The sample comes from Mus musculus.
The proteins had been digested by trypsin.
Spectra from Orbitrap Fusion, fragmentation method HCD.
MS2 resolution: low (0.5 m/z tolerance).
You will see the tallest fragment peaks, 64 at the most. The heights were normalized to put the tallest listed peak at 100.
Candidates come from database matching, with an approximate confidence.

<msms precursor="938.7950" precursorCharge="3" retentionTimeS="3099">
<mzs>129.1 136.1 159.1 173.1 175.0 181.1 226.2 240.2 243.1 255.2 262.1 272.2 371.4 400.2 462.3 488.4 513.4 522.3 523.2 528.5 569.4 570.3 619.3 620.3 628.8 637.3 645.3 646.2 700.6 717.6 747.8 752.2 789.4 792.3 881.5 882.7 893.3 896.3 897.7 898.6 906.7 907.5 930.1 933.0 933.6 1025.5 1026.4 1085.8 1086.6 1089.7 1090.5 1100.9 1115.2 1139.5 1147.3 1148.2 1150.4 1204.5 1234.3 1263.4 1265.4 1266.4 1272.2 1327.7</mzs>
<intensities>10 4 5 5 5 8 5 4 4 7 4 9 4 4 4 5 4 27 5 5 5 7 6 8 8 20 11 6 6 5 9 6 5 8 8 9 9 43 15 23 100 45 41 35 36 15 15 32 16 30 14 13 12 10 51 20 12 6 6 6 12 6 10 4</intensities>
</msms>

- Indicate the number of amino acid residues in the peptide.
  Its length is 24 residues.

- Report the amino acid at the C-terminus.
  Arginine (R)

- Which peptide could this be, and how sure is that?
  ERMVEPENAVTITPLRPEDDYSPR (99%)

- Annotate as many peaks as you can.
  - 175.0: y1
- 272.2: y2
- 522.3: y4
- 637.3: y5
- 752.2: y6
- 881.5: y7
- 1085.8: y19++
- 1150.4: y20++
- 1265.4: y22++
- 645.3: b5
- 628.8: b11++
- 1089.7: b19++
- 1147.3: b20++
- 1272.2: b22++
- 255.2: y2-NH3
- 619.3: y5-H2O
- 1327.7: y11-NH3
- 906.7: y16-H2O++
- 400.2: b3-NH3
- 933.0: precursor-H2O+++
- 136.1: imm(Y)
- 523.2: y4 13C
- 646.2: b5 13C